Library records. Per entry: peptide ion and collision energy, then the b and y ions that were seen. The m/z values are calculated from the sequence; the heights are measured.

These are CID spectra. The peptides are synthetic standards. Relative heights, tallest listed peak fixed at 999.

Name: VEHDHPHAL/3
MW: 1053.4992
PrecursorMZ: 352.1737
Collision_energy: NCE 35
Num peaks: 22
132.102 61 y1
203.139 70 y2
219.129 56 y4 2+
229.118 175 b2
241.106 54 b4 2+
287.658 136 y5 2+
309.635 241 b5 2+
340.198 233 y3
345.172 44 y6 2+
366.177 25 b3
413.701 999 y7 2+
426.691 236 b7 2+
437.251 184 y4
462.210 430 b8 2+
478.223 409 y8 2+
481.204 70 b4
574.310 39 y5
618.263 27 b5
689.337 14 y6
715.316 3 b6
826.395 1 y7
852.375 1 b7

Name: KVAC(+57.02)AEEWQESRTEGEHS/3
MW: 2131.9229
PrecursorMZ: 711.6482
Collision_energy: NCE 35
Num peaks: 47
215.090 1 y4 2+
228.171 16 b2
230.123 1 b4 2+
243.109 43 y2
265.641 1 b5 2+
299.208 11 b3
330.135 5 y6 2+
330.163 5 b6 2+
372.151 7 y3
408.186 6 y7 2+
429.173 58 y4
451.702 53 y8 2+
459.238 15 b4
516.223 12 y9 2+
530.276 17 b5
558.215 13 y5
580.252 26 y10 2+
616.274 18 b10 2+
659.263 155 y6
659.318 155 b6
673.292 167 y11 2+
737.813 118 y12 2+
737.841 118 b12 2+
788.361 81 b7
788.365 81 b13 2+
802.335 73 y13 2+
815.364 21 y7
837.853 119 y14 2+
852.886 75 b14 2+
881.397 51 b15 2+
902.396 73 y8
917.868 242 y15 2+
945.918 810 b16 2+
953.387 999 y16 2+
974.440 24 b8
1002.921 621 y17 2+
1014.447 19 b17 2+
1031.439 29 y9
1102.499 11 b9
1159.497 12 y10
1231.541 27 b10
1318.573 2 b11
1345.577 20 y11
1474.619 4 y12
1474.674 4 b12
1575.722 2 b13
1674.699 1 y14

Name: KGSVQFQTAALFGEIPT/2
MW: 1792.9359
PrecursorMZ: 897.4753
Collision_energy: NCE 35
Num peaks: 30
273.156 1 b3
330.202 45 y3
372.224 23 b4
438.732 3 b8 2+
459.245 8 y4
474.251 2 b9 2+
500.283 43 b5
509.769 33 b10 2+
516.266 29 y5
566.311 141 b11 2+
639.846 173 b12 2+
647.351 73 b6
663.335 85 y6
668.356 82 b13 2+
775.410 343 b7
776.419 144 y7
847.456 32 y8
876.457 69 b8
918.493 11 y9
947.495 109 b9
1018.532 188 b10
1019.541 111 y10
1131.616 345 b11
1147.599 12 y11
1278.684 190 b12
1294.668 11 y12
1335.706 29 b13
1464.748 138 b14
1521.795 1 y14
1577.832 999 b15

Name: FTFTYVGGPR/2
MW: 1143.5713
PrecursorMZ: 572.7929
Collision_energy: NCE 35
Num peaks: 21
175.119 64 y1
243.145 10 y5 2+
249.123 357 b2
272.172 219 y2
329.193 210 y3
375.201 13 y7 2+
386.215 645 y4
396.192 41 b3
448.735 316 y8 2+
485.283 667 y5
497.239 176 b4
499.259 82 y9 2+
648.346 539 y6
660.303 157 b5
749.394 546 y7
759.371 159 b6
816.393 87 b7
873.414 72 b8
896.462 999 y8
970.467 25 b9
997.510 51 y9

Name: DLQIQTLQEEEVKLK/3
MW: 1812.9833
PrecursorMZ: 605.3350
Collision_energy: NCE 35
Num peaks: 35
229.118 53 b2
244.184 1 y4 2+
260.197 2 y2
308.705 1 y5 2+
357.177 62 b3
373.226 2 y6 2+
388.292 3 y3
437.748 6 y7 2+
470.261 35 b4
487.360 4 y4
501.777 13 y8 2+
558.319 20 y9 2+
598.320 4 b5
608.843 8 y10 2+
616.403 4 y5
672.872 315 y11 2+
699.367 5 b6
729.414 748 y12 2+
745.445 4 y6
777.904 3 b13 2+
793.443 999 y13 2+
812.451 3 b7
834.446 3 b14 2+
849.985 3 y14 2+
874.488 4 y7
940.510 2 b8
1002.547 4 y8
1069.552 1 b9
1115.631 1 y9
1198.595 1 b10
1216.678 1 y10
1327.638 1 b11
1344.737 1 y11
1426.706 1 b12
1554.801 1 b13

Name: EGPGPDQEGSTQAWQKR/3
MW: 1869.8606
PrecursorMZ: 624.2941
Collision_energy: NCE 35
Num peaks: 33
187.071 3 b2
216.140 1 y3 2+
284.124 1 b3
303.214 4 y2
309.180 6 y4 2+
341.146 17 b4
344.698 12 y5 2+
408.727 6 y6 2+
431.272 11 y3
438.198 2 b5
459.251 27 y7 2+
502.767 22 y8 2+
531.278 170 y9 2+
553.225 8 b6
595.799 159 y10 2+
659.829 141 y11 2+
681.284 2 b7
688.389 3 y5
717.342 74 y12 2+
765.868 999 y13 2+
794.379 221 y14 2+
810.326 1 b8
816.448 6 y6
842.906 56 y15 2+
848.882 1 b16 2+
867.348 3 b9
871.416 6 y16 2+
917.495 3 y7
954.380 2 b10
1004.527 1 y8
1055.428 1 b11
1061.549 2 y9
1318.650 1 y11

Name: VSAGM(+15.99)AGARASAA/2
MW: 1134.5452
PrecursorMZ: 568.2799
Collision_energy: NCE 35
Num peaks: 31
161.092 4 y2
187.108 28 b2
248.124 39 y3
258.145 18 b3
302.164 3 y7 2+
315.166 28 b4
319.161 73 y4
409.203 63 b9 2+
411.200 68 y9 2+
439.711 92 y10 2+
444.721 125 b10 2+
462.202 92 b5
475.230 999 y11 2+
475.262 999 y5
488.237 453 b11 2+
518.746 302 y12 2+
523.756 992 b12 2+
533.239 246 b6
546.299 264 y6
590.260 39 b7
603.321 577 y7
661.297 83 b8
674.358 440 y8
817.398 270 b9
821.393 101 y9
878.415 234 y10
888.436 195 b10
949.452 238 y11
975.468 112 b11
1036.484 36 y12
1046.505 26 b12